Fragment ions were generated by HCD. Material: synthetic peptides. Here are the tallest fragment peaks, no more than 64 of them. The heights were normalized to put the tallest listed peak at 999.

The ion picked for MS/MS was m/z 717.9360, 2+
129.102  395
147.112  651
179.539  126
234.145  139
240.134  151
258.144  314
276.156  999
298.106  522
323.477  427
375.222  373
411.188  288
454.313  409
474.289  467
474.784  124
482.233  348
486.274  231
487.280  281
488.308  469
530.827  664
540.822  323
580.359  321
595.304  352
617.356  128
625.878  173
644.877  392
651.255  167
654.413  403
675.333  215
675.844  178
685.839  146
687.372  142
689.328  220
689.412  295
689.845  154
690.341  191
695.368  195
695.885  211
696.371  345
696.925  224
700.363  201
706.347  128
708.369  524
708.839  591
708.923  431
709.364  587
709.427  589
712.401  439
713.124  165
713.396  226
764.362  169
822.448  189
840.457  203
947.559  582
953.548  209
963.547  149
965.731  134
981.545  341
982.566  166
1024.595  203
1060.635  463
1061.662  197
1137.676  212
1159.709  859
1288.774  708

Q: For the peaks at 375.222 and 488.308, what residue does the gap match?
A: That is a gap of 113.086, so it matches leucine or isoleucine (L/I) (residue mass 113.084).

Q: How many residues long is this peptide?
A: Its length is 13 residues.

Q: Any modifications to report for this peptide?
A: None to report.

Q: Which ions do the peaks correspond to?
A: y1-H2O (129.102), y1 (147.112), y2-H2O (258.144), y2 (276.156), y3 (375.222), b4 (454.313), b9^2+ (474.289), y4 (488.308), b10^2+ (530.827), b11^2+ (580.359), y5 (617.356), y11^2+ (625.878), b12^2+ (644.877), p-H2O^2+ (708.923), p-NH3^2+ (709.427), y6-NH3 (713.396), b9 (947.559), y9-H2O (963.547), y9 (981.545), b10 (1060.635), y10 (1137.676), b11 (1159.709), b12 (1288.774)

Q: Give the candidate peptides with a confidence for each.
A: IALRPGPLELVEK (prob. 99%)

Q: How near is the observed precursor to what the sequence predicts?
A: Against the calculated m/z of 717.9376, the error is -2.2 ppm.

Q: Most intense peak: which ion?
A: Assignment for m/z 276.156: y2, i.e. the last 2 residues (EK), charge 1+.

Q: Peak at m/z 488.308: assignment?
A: Peak at m/z 488.308, assigned y4: the last 4 residues (LVEK), charge 1+.